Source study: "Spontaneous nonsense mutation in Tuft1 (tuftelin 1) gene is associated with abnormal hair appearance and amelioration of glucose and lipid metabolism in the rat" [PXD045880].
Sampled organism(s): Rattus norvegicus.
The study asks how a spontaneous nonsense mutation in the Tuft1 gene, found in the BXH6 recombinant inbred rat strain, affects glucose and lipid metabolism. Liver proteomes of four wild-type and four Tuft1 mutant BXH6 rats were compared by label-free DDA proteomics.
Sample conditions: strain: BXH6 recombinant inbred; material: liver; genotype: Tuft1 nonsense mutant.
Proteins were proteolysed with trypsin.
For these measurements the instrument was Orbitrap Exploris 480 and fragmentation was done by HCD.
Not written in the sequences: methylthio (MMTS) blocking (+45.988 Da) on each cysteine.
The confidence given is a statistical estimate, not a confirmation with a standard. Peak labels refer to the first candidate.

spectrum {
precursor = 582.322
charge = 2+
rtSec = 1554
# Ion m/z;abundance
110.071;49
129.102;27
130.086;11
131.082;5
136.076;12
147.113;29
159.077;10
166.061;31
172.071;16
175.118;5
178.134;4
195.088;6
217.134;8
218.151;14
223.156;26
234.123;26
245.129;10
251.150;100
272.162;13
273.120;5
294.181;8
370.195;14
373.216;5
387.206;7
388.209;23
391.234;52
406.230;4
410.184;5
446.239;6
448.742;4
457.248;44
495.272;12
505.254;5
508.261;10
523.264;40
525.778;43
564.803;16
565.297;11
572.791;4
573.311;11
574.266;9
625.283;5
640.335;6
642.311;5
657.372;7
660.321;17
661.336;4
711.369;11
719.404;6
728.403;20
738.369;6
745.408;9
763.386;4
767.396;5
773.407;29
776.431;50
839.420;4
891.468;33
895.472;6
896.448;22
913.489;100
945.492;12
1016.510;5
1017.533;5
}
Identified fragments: y1 +K (147.113), y2 +F (294.181), y3 +P (391.234), y6 +TNI (719.404), y7 +G (776.431), y8 +H (913.489), y8^2 (457.248), y9^2 +H (525.778), b2 +LH (251.150), b3 +H (388.209), b6 +GTN (660.321), b7 +I (773.407), b7^2 (387.206), b9 +PF (1017.533), y1-H2O (129.102), y1-NH3 (130.086), y8-H2O (895.472), b3-H2O (370.195), b6-H2O (642.311), a2 (223.156), a7 (745.408), p-H2O^2 (573.311), int. GT-CO (131.082), int. GT (159.077), int. HG (195.088), int. PF-CO (217.134), int. PF (245.129), int. GTN (273.120), imm. H (110.071)
Proposed peptides: {"LHHGTNIPFK": "99%"}
Modified residues: none
Elemental formula: C54H82N16O13
Monoisotopic mass: 1162.6247 Da
Share of listed intensity explained: 64%
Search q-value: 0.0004
From protein: Ragulator complex protein LAMTOR4 (Lamtor4, D4AD29)
Residues: 55-64
Taxon: Rattus norvegicus
Precursor neutral mass: 1162.629 Da
Order taken from the database: T5-N6